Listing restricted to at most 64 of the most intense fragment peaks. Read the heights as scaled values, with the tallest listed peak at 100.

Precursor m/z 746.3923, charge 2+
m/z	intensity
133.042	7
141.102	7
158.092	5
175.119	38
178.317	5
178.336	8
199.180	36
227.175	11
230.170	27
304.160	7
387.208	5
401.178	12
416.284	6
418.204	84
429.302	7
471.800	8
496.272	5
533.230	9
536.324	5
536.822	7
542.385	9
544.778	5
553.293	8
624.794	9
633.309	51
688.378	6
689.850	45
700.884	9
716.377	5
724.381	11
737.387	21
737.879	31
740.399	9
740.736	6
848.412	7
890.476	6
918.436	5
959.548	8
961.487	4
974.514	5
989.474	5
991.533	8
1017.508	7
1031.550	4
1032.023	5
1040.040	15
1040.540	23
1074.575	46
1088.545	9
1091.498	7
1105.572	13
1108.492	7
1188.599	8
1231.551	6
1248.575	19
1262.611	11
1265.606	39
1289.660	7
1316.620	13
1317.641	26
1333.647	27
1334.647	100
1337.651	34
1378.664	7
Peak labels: 175.119 = y1 +R, 304.160 = y2 +E, 418.204 = y3 +N, 533.230 = y4 +D, 890.476 = y5 +K[TMT6plex], 991.533 = y6 +T, 496.272 = y6++, 1105.572 = y7 +N, 553.293 = y7++, 1265.606 = y8 +C[Carbamidomethyl], 633.309 = y8++, 689.850 = y9++ +I, 227.175 = b2 +II, 387.208 = b3 +C[Carbamidomethyl], 959.548 = b6 +NTK[TMT6plex], 1074.575 = b7 +D, 1317.641 = b9 +NE, 158.092 = y1-NH3, 401.178 = y3-NH3, 974.514 = y6-NH3, 1088.545 = y7-NH3, 544.778 = y7-NH3++, 1248.575 = y8-NH3, 624.794 = y8-NH3++, 199.180 = a2, 1289.660 = a9, 737.387 = precursor-H2O++, 737.879 = precursor-NH3++, 688.378 = int. NTK[TMT6plex]D, 716.377 = int. K[TMT6plex]DNE, 133.042 = immonium C(cam), 230.170 = intact tag
First choice: IIC[Carbamidomethyl]NTK[TMT6plex]DNER (confidence 0.99)
Molecular formula: C58[13C]4H107N18[15N]O21S
Mass error: -0.9 ppm
Matched intensity: 61%
Cleavages seen: 9 of 9
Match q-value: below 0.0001
Protein match: Thioredoxin reductase 1, cytoplasmic (TXNRD1, Q16881)
Position in protein: 575-584
Species: Homo sapiens
Measured neutral mass: 1490.770 Da
Order not shown by the fragments: none

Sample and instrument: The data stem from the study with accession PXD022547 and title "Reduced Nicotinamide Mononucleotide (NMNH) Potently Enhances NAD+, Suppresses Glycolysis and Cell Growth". The analysed material came from Homo sapiens. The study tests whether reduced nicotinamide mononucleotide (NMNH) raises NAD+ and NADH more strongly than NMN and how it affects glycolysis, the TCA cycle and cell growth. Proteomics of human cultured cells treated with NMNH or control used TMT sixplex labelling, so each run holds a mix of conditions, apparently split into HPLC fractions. Conditions of this sample: material: cultured cells. Proteins were cut into peptides with trypsin. Which instrument and fragmentation? Orbitrap Fusion Lumos and HCD.